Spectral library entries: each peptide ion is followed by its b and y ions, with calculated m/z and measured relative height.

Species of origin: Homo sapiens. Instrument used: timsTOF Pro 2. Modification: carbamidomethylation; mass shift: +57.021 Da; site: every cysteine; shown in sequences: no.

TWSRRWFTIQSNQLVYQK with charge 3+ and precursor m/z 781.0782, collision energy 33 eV
(275.171,6113) [y2]; (438.235,3381) [y3]; (531.267,5181) [b4]; (537.303,8203) [y4]; (778.446,2590) [y6]; (782.394,9785) [b12 2+]; (846.424,8271) [b13 2+]; (902.966,8560) [b14 2+]; (952.500,10000) [b15 2+]; (979.521,3669) [y8]
(1034.032,8057) [b16 2+]; (1098.061,5542) [b17 2+]; (1107.579,1942) [y9]

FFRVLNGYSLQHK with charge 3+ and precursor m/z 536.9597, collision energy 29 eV
(226.126,4053) [b3 2+]; (284.172,2710) [y2]; (306.677,4963) [y5 2+]; (388.208,3044) [y6 2+]; (412.230,4292) [y3]; (416.719,3430) [y7 2+]; (451.245,3069) [b3]; (473.741,1223) [y8 2+]; (525.314,2255) [y4]; (542.782,4053) [b9 2+]
(550.314,3044) [b4]; (599.324,2925) [b10 2+]; (612.346,10000) [y5]; (657.867,3333) [y11 2+]; (663.354,1511) [b11 2+]; (663.398,2422) [b5]; (731.402,2230) [y12 2+]; (775.410,1631) [y6]; (777.441,528) [b6]; (832.431,3044) [y7]
(834.462,2517) [b7]; (946.474,1559) [y8]; (997.525,1007) [b8]; (1059.558,1631) [y9]; (1084.557,1583) [b9]

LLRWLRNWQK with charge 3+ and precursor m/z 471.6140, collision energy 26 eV
(383.277,7578) [b3]; (419.774,8218) [b6 2+]; (476.796,7324) [b7 2+]; (569.356,9429) [b4]; (569.835,9746) [b8 2+]; (593.833,7134) [y8 2+]; (633.865,8472) [b9 2+]; (650.375,10000) [y9 2+]; (682.440,3630) [b5]; (731.395,5415) [y5]
(952.584,3694) [b7]; (1030.558,4395) [y7]

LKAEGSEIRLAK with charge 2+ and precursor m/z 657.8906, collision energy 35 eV
(242.186,8701) [b2]; (442.266,6792) [b4]; (487.335,4351) [y4]; (499.287,5498) [b5]; (600.419,5879) [y5]; (715.362,2900) [b7]; (729.462,2367) [y6]; (816.494,5190) [y7]; (828.446,6562) [b8]; (873.515,6641) [y8]
(984.547,3740) [b9]; (1002.558,5801) [y9]; (1073.595,10000) [y10]; (1168.668,4045) [b11]

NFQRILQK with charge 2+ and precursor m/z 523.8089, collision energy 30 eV
(262.119,1716) [b2]; (275.171,1974) [y2]; (388.255,3154) [y3]; (390.177,1760) [b3]; (501.340,2468) [y4]; (546.278,5088) [b4]; (657.441,2917) [y5]; (659.362,3584) [b5]; (772.446,10000) [b6]; (785.499,5967) [y6]
(900.505,7231) [b7]; (932.568,3499) [y7]

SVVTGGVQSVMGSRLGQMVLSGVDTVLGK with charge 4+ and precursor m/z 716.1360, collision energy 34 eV
(317.218,4270) [y3]; (387.224,3428) [b4]; (416.287,4382) [y4]; (494.787,4495) [y10 2+]; (501.267,4551) [b6]; (517.334,4326) [y5]; (600.335,4663) [b7]; (632.361,5283) [y6]; (673.348,6235) [b14 2+]; (673.871,3372) [y13 2+]
(702.382,4719) [y14 2+]; (728.394,6235) [b8]; (729.890,5674) [b15 2+]; (731.430,1798) [y7]; (788.451,5000) [y8]; (815.426,5898) [b9]; (822.430,6743) [b17 2+]; (875.483,6855) [y9]; (880.490,6069) [y17 2+]; (887.951,7529) [b18 2+]
(909.001,10000) [y18 2+]; (914.494,2529) [b10]; (937.485,4158) [b19 2+]; (974.521,6743) [y19 2+]; (988.567,4663) [y10]; (1024.056,2866) [y20 2+]; (1045.535,4438) [b11]; (1067.572,5059) [y21 2+]; (1131.601,4663) [y22 2+]; (1189.588,3147) [b13]
(1218.676,5171) [y12]

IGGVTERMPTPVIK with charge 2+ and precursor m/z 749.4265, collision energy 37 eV
(228.134,7227) [b3]; (260.197,7549) [y2]; (327.203,6191) [b4]; (359.265,6646) [y3]; (456.318,6582) [y4]; (654.419,7744) [y6]; (713.394,5679) [b7]; (844.435,10000) [b8]; (1042.535,2839) [b10]; (1171.650,4194) [y10]
(1238.656,4324) [b12]; (1327.740,3613) [y12]; (1351.740,5356) [b13]; (1384.762,4128) [y13]

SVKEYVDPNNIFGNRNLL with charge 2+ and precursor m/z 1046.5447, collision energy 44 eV
(686.394,8174) [y6]; (706.377,7915) [b6]; (821.404,10000) [b7]; (833.463,7998) [y7]; (918.457,7217) [b8]; (1032.500,6260) [b9]; (1060.590,5391) [y9]; (1271.686,3652) [y11]; (1386.712,4260) [y12]

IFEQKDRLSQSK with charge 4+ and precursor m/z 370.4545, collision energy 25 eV
(390.202,5449) [b3]; (417.227,5879) [y7 2+]; (459.246,2705) [b7 2+]; (481.275,6523) [y8 2+]; (545.304,10000) [y9 2+]; (562.320,4463) [y5]; (609.826,5620) [y10 2+]; (718.421,2404) [y6]; (833.448,1846) [y7]; (961.543,3562) [y8]

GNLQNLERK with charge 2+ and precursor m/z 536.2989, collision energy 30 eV
(285.156,6353) [b3]; (303.214,4341) [y2]; (413.214,6416) [b4]; (659.383,7549) [y5]; (787.442,10000) [y6]; (900.526,5723) [y7]; (925.485,2830) [b8]